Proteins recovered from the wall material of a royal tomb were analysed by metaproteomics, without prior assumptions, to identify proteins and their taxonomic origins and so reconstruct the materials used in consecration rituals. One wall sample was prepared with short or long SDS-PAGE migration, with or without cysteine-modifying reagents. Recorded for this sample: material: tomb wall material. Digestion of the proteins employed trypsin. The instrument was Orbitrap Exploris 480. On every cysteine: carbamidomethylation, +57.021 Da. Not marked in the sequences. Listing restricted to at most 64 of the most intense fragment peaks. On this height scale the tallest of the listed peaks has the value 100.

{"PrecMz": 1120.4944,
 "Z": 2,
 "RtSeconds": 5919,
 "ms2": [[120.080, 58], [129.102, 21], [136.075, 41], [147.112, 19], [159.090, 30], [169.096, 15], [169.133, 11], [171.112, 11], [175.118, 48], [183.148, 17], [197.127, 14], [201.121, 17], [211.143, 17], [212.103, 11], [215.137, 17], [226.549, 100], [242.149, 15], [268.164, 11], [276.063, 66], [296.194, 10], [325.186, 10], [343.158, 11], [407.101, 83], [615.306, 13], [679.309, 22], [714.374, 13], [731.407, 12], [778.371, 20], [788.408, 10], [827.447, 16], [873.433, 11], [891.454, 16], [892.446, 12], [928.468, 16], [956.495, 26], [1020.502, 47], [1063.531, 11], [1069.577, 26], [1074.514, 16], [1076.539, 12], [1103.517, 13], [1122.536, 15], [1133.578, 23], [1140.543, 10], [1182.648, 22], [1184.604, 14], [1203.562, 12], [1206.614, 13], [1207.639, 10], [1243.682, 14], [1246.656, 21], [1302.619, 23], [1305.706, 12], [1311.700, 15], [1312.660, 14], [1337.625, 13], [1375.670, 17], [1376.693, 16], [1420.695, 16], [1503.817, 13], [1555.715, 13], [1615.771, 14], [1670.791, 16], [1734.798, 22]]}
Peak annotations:
175.118	y1 +R
679.309	y5
778.371	y6 +V
891.454	y7 +L
1020.502	y8 +E
1133.578	y9 +I
1246.656	y10 +L
1734.798	y14
276.063	b2 +CD
407.101	b3 +M
615.306	y5-CH4SO
714.374	y6-CH4SO
956.495	y8-CH4SO
1069.577	y9-CH4SO
1311.700	y11-CH4SO
1670.791	y14-CH4SO
Top candidate: CDMVDDEELIELVEM[Oxidation]EVR [very strong]
Modified residues: oxidation on M15; Formula: C91H150N22O37S3; Precursor error: +2.1 ppm; Intensity explained: 36%; Backbone bonds with an ion: 10 of 17